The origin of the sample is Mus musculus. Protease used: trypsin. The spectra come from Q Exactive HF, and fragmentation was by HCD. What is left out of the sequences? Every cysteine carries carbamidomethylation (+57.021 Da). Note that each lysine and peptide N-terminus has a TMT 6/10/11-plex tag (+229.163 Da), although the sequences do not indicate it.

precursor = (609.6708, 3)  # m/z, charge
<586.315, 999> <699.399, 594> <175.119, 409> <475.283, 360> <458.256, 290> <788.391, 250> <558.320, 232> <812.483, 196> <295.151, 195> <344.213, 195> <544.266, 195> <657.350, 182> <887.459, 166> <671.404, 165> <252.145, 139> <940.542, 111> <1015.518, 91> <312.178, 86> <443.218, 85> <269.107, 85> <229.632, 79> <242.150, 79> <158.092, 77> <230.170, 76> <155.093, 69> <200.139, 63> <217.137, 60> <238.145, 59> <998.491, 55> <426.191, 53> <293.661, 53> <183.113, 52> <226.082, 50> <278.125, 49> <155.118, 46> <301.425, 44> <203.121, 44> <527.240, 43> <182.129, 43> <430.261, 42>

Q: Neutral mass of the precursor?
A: 1825.991 Da, from (m/z − 1.00728) × 3.

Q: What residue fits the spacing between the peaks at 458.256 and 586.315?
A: The gap amounts to 128.059; the matching residue is glutamine (Q) at residue mass 128.059.

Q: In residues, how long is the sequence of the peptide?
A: 13 amino acid residues.

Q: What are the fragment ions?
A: y1 (175.119); y2 (312.178); y3 (443.218); y4 (544.266); y5 (657.350); y6 (788.391); y7 (887.459); y8 (1015.518); b1 (344.213); b2 (458.256); b3 (586.315); b4 (699.399); b5 (812.483); b6 (940.542); y1-NH3 (158.092); y2-NH3 (295.151); y3-NH3 (426.191); y4-NH3 (527.240); y8-NH3 (998.491); a2 (430.261); a3 (558.320); a4 (671.404); internal QL (242.150); internal MH (269.107); intact tag (230.170)

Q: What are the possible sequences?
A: NNQLLQVMLTMHR
ID confidence: confident, 99%

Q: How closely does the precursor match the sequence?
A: The calculated value is m/z 609.6692, and the resulting error is +2.6 ppm.